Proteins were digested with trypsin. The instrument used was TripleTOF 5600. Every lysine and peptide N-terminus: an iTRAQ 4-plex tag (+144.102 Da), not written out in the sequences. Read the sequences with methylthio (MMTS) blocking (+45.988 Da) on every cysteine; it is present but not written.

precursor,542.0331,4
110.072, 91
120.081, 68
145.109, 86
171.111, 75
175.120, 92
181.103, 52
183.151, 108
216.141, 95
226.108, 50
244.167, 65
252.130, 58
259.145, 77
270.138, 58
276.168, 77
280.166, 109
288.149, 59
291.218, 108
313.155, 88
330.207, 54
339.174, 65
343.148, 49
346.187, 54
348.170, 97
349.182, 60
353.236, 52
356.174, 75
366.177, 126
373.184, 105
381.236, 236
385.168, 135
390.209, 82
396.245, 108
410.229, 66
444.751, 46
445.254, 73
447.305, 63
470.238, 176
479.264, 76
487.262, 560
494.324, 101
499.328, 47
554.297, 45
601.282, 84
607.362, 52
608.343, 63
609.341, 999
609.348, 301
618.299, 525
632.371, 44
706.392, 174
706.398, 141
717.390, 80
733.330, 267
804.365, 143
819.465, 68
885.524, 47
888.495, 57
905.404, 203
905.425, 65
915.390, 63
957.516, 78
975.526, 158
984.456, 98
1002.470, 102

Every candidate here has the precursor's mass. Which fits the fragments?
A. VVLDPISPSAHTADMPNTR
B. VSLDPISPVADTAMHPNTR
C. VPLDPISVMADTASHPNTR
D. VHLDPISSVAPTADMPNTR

D, sequence VHLDPISSVAPTADMPNTR. b and y ions matched in the spectrum: 8 for A, 4 for B, 5 for C and 13 for D.

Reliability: 0.99
Peak labels:
| m/z | ion |
|---|---|
| 110.072 | Imm-H |
| 145.109 | tag ion |
| 175.120 | y1 |
| 259.145 | y2-17 |
| 276.168 | y2 |
| 353.236 | a2 |
| 366.177 | internal-HLD |
| 373.184 | y3-17 |
| 381.236 | b2 |
| 390.209 | y3 |
| 444.751 | b7-18^2+ |
| 470.238 | y4-17 |
| 487.262 | y4 |
| 494.324 | b3 |
| 601.282 | y5-17 |
| 609.348 | b4 |
| 618.299 | y5 |
| 706.398 | b5 |
| 733.330 | y6 |
| 804.365 | y7 |
| 888.495 | b7-18 |
| 905.404 | y8 |
| 975.526 | b8-18 |
| 984.456 | y9-18 |
| 1002.470 | y9 |